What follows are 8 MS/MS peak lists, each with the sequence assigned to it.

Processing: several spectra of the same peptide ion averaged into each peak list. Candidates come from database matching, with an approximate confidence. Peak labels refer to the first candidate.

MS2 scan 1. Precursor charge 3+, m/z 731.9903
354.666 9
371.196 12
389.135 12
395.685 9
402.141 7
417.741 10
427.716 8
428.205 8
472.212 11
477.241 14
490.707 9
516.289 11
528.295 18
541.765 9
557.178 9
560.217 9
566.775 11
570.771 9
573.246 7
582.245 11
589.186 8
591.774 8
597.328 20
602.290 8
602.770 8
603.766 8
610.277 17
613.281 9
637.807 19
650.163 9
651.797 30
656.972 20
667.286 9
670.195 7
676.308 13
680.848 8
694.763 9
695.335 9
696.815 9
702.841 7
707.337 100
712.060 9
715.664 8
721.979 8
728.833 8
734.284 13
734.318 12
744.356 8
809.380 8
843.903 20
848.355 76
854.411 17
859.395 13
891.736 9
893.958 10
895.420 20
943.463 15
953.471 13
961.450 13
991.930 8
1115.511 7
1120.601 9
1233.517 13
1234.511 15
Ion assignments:
516.289	y4
676.308	y5 +C(cam)
848.355	y7 +DG
961.450	y8 +I
582.245	y10 2+ +SD
528.295	b5
744.356	b7 +SE
859.395	b8 +D
1233.517	b12
371.196	y3-NH3
943.463	y8-H2O
472.212	y8-H2O 2+
573.246	y10-H2O 2+
597.328	b6-H2O
1234.511	b12 isotope
Peptide: IVSDLSEDGDSDIDGC(cam)QNVR
Reliability: 0.90
Monoisotopic mass: 2192.9492 Da | Cleavages seen: 8 of 19 | Order taken from the database: I1-L5, S6-E7, G9-D10, S11-D12, D14-G15, Q17-R20

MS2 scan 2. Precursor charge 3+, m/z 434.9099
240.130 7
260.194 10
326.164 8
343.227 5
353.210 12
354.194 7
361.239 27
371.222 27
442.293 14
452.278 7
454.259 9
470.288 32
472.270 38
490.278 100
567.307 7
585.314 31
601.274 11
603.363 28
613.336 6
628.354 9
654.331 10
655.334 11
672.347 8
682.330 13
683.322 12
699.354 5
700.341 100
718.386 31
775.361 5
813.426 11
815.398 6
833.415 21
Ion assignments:
260.194	y2 +LK
361.239	y3 +T
490.278	y4 +E
603.363	y5 +I
718.386	y6 +D
833.415	y7 +D
371.222	b3 +KEL
470.288	b4 +V
585.314	b5 +D
700.341	b6 +D
813.426	b7 +I
472.270	y4-H2O
815.398	y7-H2O
240.130	b2-H2O
353.210	b3-H2O
354.194	b3-NH3
452.278	b4-H2O
567.307	b5-H2O
682.330	b6-H2O
683.322	b6-NH3
343.227	a3
442.293	a4
672.347	a6
Peptide: KELVDDIETLK
Reliability: 0.98
Monoisotopic mass: 1301.7078 Da | Cleavages seen: 7 of 10 | Order taken from the database: K1-L3, L10-K11

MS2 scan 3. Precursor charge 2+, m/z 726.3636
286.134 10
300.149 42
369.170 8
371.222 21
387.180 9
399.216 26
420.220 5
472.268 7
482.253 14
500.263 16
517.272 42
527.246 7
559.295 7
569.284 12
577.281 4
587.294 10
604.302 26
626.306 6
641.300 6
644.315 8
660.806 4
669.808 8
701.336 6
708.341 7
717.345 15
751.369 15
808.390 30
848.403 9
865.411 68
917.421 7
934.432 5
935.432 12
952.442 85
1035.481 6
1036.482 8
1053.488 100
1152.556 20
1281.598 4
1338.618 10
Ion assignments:
420.220	y3 +C(cam)LK
517.272	y4 +P
604.302	y5 +S
751.369	y6 +F
808.390	y7 +G
865.411	y8 +G
952.442	y9 +S
1053.488	y10 +T
527.246	y10 2+
1152.556	y11 +V
1281.598	y12 +E
641.300	y12 2+
1338.618	y13 +G
669.808	y13 2+
300.149	b3 +IGE
399.216	b4 +V
500.263	b5 +T
587.294	b6 +S
644.315	b7 +G
701.336	b8 +G
848.403	b9 +F
935.432	b10 +S
934.432	y9-H2O
1035.481	y10-H2O
660.806	y13-H2O 2+
482.253	b5-H2O
569.284	b6-H2O
626.306	b7-H2O
917.421	b10-H2O
371.222	a4
472.268	a5
559.295	a6
717.345	precursor-H2O 2+
286.134	GEV internal
387.180	GEVT internal
1036.482	y10-H2O isotope
Peptide: IGEVTSGGFSPC(cam)LK
Reliability: 0.99
Monoisotopic mass: 1450.7126 Da | Cleavages seen: 11 of 13 | Order taken from the database: C12-K14

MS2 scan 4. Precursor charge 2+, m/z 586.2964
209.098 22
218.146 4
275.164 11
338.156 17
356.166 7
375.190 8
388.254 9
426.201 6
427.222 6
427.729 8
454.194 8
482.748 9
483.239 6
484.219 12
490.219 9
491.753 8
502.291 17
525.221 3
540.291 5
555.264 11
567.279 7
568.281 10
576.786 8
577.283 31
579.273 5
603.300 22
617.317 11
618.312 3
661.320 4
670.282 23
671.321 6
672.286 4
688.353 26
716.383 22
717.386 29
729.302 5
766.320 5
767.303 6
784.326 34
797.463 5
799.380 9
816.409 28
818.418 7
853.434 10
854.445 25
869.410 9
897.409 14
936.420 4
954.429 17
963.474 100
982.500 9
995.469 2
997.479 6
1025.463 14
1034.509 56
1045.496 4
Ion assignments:
218.146	y2 +AK
275.164	y3 +G
388.254	y4 +L
502.291	y5 +N
617.317	y6 +D
688.353	y7 +A
816.409	y8 +Q
963.474	y9 +F
1034.509	y10 +A
209.098	b2 +HA
356.166	b3 +F
484.219	b4 +Q
555.264	b5 +A
670.282	b6 +D
784.326	b7 +N
897.409	b8 +L
954.429	b9 +G
1025.463	b10 +A
671.321	y7-NH3
799.380	y8-NH3
338.156	b3-H2O
766.320	b7-H2O
767.303	b7-NH3
936.420	b9-H2O
869.410	a8
997.479	a10
577.283	precursor-H2O 2+
618.312	y6 isotope
Peptide: HAFQADNLGAK
Reliability: 0.99
Monoisotopic mass: 1170.5782 Da | Cleavages seen: 10 of 10 | Order taken from the database: none

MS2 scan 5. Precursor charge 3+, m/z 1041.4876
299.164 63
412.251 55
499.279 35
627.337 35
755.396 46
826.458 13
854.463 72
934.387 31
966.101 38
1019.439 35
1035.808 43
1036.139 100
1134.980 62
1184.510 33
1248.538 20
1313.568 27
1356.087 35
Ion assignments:
934.387	y16 2+
1019.439	y18 2+ +AV
1134.980	y21 2+ +GSS
1184.510	y22 2+ +V
1248.538	y23 2+ +Q
1356.087	y25 2+ +SQ
299.164	b3 +INA
412.251	b4 +I
499.279	b5 +S
627.337	b6 +Q
755.396	b7 +Q
854.463	b8 +V
1313.568	b25-NH3 2+
826.458	a8
1035.808	precursor-NH3 3+
1036.139	precursor-NH3 3+ isotope
Peptide: INAISQQVGSSAVSSTC(cam)NWTEHTSPEGFK
Reliability: 0.90
Monoisotopic mass: 3121.4411 Da | Cleavages seen: 8 of 28 | Order taken from the database: I1-A3, G9-S11, A12-V13, S14-K29

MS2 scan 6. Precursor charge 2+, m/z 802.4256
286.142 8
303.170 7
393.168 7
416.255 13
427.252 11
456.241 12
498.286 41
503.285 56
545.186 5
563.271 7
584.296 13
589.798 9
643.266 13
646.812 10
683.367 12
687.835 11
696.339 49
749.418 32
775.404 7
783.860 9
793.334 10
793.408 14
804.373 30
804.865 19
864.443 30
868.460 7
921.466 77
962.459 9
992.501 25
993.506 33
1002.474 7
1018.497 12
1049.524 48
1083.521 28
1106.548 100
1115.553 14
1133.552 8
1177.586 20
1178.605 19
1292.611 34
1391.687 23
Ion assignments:
303.170	y2 +QR
416.255	y3 +I
503.285	y4 +S
749.418	y6 +FV
864.443	y7 +D
921.466	y8 +G
992.501	y9 +A
1049.524	y10 +G
1106.548	y11 +G
1177.586	y12 +A
1292.611	y13 +D
646.812	y13 2+
1391.687	y14 +V
696.339	y14 2+
427.252	b4
498.286	b5 +A
683.367	b8 +GGA
1002.474	b11 +GDF
286.142	y2-NH3
687.835	y14-NH3 2+
1083.521	b12-H2O
793.408	precursor-H2O 2+
1178.605	y12 isotope
Peptide: IVVDAGGAGDFVSIQR
Reliability: 0.99
Monoisotopic mass: 1602.8366 Da | Cleavages seen: 13 of 15 | Order taken from the database: I1-V2, Q15-R16

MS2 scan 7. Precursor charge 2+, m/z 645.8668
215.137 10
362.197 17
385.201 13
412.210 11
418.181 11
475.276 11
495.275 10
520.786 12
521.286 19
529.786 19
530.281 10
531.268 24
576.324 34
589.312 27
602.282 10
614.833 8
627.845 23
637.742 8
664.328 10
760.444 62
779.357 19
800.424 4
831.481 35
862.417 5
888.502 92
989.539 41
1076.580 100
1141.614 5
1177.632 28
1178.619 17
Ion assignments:
362.197	y4
475.276	y5 +L
576.324	y6 +T
760.444	y8 +LA
831.481	y9 +A
888.502	y10 +G
989.539	y11 +T
495.275	y11 2+
1076.580	y12 +S
1177.632	y13 +T
589.312	y13 2+
215.137	b2 +IT
531.268	b6
529.786	y12-H2O 2+
530.281	y12-NH3 2+
385.201	b4-H2O
1178.619	y13 isotope
Peptide: ITSTGALATLSGAK
Reliability: 0.99
Monoisotopic mass: 1289.7191 Da | Cleavages seen: 9 of 13 | Order taken from the database: L7-A8, S11-K14

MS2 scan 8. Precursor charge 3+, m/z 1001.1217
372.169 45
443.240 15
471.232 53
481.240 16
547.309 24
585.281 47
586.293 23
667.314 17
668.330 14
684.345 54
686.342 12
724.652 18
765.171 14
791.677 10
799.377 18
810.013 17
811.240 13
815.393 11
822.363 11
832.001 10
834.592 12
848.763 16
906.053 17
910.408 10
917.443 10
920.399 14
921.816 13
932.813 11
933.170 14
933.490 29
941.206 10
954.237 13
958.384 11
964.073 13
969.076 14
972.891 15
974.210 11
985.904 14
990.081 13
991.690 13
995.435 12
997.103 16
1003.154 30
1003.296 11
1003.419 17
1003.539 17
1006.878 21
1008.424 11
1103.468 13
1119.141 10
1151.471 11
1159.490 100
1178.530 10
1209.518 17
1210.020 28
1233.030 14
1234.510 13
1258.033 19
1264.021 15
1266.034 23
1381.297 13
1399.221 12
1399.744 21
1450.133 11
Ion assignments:
547.309	y5
481.240	y9 2+
1159.490	y22 2+
1266.034	y24 2+ +NV
920.399	y26 3+ +EV
372.169	b3 +LEE
471.232	b4 +V
585.281	b5 +N
684.345	b6 +V
799.377	b7 +D
667.314	b6-NH3
910.408	b8-H2O
443.240	a4
995.435	precursor-NH3 3+
586.293	b5 isotope
Peptide: LEEVNVDETTNSDAHEEGADIGEALSTR
Reliability: 0.90
Monoisotopic mass: 3000.3432 Da | Cleavages seen: 8 of 27 | Order taken from the database: L1-E2, E8-A19, D20-E23, A24-R28

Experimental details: The sample analysed here came from Zea mays. Method used for fragmentation: CID.